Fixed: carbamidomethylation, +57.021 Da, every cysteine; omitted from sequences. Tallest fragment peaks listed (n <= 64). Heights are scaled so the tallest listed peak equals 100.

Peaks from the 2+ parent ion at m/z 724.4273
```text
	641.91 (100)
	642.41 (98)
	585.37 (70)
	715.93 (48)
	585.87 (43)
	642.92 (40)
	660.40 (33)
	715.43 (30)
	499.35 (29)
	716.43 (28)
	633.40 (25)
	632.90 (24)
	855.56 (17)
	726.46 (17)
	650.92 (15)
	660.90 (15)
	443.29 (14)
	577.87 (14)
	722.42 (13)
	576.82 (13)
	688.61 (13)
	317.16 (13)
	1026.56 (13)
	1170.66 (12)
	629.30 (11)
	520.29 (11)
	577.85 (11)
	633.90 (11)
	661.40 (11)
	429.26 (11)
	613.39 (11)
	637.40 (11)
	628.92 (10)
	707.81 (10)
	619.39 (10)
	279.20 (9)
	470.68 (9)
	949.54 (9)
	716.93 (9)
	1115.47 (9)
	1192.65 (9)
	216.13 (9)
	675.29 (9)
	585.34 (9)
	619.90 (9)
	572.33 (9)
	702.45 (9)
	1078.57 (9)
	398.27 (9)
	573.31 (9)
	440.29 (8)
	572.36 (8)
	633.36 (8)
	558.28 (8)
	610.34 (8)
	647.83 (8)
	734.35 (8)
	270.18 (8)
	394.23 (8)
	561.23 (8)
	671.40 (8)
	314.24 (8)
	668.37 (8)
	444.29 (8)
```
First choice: KKLENLKSLDLF 99%
Mods: none | Chemical formula: C67H114N16O19 | Monoisotopic mass: 1446.8446 Da | Error: -3.2 ppm | Share of listed intensity explained: 25% | Protein match: Acidic leucine-rich nuclear phosphoprotein 32 family member A (ANP32A, P39687) | Residues: 110-121
Fragment annotation: [(279.20, "y2"), (394.23, "y3"), (499.35, "b4"), (585.34, "a5 or b10^2+"), (613.39, "b5"), (641.91, "b11^2+"), (660.40, "y11^2+"), (715.43, "precursor-H2O^2+"), (722.42, "y6"), (726.46, "b6"), (949.54, "y8"), (1078.57, "y9")]

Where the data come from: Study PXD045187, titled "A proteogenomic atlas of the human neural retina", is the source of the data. The sample analysed here came from Homo sapiens. The sample: material: neural retina; clinical group: healthy (no visual impairment). Proteins were proteolysed with chymotrypsin. What were the spectra measured on? timsTOF Pro 2. Fragment m/z values are accurate only to about 0.5.